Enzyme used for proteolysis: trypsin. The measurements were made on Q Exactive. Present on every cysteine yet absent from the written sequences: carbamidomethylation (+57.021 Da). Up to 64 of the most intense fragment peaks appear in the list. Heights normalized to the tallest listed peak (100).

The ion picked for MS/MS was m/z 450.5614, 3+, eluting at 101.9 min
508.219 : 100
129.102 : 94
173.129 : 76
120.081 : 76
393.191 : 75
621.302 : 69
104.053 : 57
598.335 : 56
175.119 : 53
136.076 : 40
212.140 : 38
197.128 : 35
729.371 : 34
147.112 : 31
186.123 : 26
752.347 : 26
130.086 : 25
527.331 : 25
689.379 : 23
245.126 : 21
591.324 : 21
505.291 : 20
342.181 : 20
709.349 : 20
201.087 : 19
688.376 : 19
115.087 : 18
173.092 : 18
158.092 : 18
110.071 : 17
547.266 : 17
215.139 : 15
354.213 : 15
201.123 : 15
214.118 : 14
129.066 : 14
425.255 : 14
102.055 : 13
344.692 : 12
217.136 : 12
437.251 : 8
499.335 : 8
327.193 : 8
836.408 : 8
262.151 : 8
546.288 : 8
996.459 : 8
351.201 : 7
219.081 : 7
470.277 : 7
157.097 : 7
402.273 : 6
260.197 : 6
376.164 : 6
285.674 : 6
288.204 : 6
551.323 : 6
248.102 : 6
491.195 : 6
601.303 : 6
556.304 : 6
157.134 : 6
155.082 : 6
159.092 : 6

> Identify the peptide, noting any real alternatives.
{"AGKPPFMLDMSR": 0.99}

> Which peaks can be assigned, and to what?
* 508.219 = y4+
* 120.081 = b3-H2O++
* 393.191 = y3+
* 621.302 = y5+
* 104.053 = imm(M)
* 598.335 = b6+
* 175.119 = y1+
* 729.371 = b7+
* 186.123 = internal GK
* 752.347 = y6+
* 245.126 = y2-NH3+
* 342.181 = internal PPF
* 158.092 = y1-NH3+
* 547.266 = y9++
* 354.213 = b4+
* 129.066 = b2+
* 262.151 = y2+
* 996.459 = y8+
* 219.081 = internal MS
* 470.277 = internal KPPF
* 376.164 = y3-NH3+
* 491.195 = y4-NH3+

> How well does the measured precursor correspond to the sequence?
The calculated m/z comes out at 450.5617, for an error of -0.6 ppm.